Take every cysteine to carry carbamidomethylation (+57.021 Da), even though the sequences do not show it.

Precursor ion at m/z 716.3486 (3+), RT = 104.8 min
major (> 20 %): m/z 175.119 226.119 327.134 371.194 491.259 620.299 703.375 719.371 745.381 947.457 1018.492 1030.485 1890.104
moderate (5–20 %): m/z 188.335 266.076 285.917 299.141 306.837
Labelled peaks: 175.119 is y_1 +R, 491.259 is y_4 +TSQ, 620.299 is y_5 +E, 719.371 is y_6 +V, 947.457 is y_9 +GGN, 1018.492 is y_10 +A, 745.381 is y_15++, 1030.485 is b_11, 226.119 is b_3-H2O
Top hit: GSVVDAEFPAGVAGGNVETSQR, probable
Calculated mass: 2146.0291 Da
Intensity explained: 70%
Bond coverage: 8 of 21
Source protein: N-methylhydantoinase B (hyuB, O67754)
Species: Aquifex aeolicus
Stretches of unproven order: G1-E7, F8-G11, G14-N16, T19-Q21

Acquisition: Species sampled: Aquifex aeolicus. Recorded for this sample: strain: VF5; material: cells; medium: SME mineral medium with H2/CO2 and thiosulfate; time: late exponential phase; extract: soluble fraction. For digestion, trypsin was used. MS2 spectra: HCD, acquired on Q Exactive.